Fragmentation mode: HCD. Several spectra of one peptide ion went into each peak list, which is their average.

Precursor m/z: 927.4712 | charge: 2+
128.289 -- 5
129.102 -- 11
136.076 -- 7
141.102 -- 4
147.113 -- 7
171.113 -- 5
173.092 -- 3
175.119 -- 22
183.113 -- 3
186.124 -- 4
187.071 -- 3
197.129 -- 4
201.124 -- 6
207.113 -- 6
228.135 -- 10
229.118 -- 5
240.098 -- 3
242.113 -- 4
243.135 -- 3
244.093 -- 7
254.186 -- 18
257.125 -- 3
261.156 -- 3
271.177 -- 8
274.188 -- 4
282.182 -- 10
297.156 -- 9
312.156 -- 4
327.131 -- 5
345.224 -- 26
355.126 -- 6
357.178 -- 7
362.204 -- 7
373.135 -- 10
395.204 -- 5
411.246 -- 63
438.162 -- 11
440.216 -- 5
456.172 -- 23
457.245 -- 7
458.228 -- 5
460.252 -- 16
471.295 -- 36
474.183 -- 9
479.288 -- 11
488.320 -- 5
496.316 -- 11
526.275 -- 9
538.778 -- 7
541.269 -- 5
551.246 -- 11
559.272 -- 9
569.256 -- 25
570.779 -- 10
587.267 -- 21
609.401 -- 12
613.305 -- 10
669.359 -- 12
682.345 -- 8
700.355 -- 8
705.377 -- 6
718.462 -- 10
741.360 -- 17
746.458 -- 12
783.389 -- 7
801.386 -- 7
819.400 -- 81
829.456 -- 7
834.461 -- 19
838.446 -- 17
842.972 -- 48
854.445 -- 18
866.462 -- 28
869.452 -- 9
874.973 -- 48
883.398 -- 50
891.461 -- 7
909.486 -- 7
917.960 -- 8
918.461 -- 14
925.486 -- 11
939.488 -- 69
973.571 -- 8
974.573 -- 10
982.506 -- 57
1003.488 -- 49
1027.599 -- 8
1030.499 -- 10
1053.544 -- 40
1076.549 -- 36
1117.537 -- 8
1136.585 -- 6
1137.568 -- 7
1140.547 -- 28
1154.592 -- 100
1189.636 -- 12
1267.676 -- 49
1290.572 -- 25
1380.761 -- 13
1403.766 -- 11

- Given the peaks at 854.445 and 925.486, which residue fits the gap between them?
  The interval measures 71.041 and matches alanine (A), residue mass 71.037.

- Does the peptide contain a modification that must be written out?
  Yes, the peptide bears deamidation on N15.

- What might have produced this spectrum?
  EGADTLITAGAIQSN[Deamidated]HVR
Confidence: high
Alternatives: n/a

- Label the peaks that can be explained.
    175.119 y1
  274.188 y2
  411.246 y3
  526.275 y4
  613.305 y5
  741.360 y6
  854.445 y7
  925.486 y8
  982.506 y9
  1053.544 y10
  1154.592 y11
  1267.676 y12
  1380.761 y13
  187.071 b2
  373.135 b4
  474.183 b5
  587.267 b6
  700.355 b7
  1136.585 y11-H2O
  1137.568 y11-NH3
  240.098 b3-H2O
  355.126 b4-H2O
  456.172 b5-H2O
  569.256 b6-H2O
  682.345 b7-H2O
  783.389 b8-H2O
  559.272 a6
  918.461 precursor-H2O++
  244.093 GAD internal